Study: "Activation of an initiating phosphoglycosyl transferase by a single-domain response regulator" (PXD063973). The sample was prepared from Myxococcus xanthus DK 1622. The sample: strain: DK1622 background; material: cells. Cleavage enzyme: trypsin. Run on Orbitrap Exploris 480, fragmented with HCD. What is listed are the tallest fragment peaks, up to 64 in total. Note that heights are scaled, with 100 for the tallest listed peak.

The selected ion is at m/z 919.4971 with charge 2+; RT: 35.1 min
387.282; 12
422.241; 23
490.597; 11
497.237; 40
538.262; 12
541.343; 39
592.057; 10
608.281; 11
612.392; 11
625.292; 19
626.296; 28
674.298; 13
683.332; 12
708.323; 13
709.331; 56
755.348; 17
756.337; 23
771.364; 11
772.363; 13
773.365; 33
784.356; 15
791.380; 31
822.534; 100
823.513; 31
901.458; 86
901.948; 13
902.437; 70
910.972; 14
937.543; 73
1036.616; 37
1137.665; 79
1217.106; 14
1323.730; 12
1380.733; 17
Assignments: 822.534 -> y8 | 901.458 -> b9 | 1137.665 -> y11 | 937.543 -> y9 | 497.237 -> b6-H2O | 541.343 -> y5 | 1036.616 -> y10 | 784.356 -> b8-H2O | 910.972 -> precursor-NH3++ | 1323.730 -> y12 | 612.392 -> y6
Candidate peptides: {"TLGADGWTVDPLAPVVAR": "90%"}
Mods: none | Formula: C83H132N22O25 | Precursor mass error: +3.4 ppm | Intensity explained: 51% | Bond coverage: 7 of 17 | Protein match: Uncharacterized protein (MXAN_5061, Q1D2A8) | Organism: Myxococcus xanthus | Observed mass: 1836.980 Da | Order not shown by the fragments: T1-G6, P11-L12, P14-R18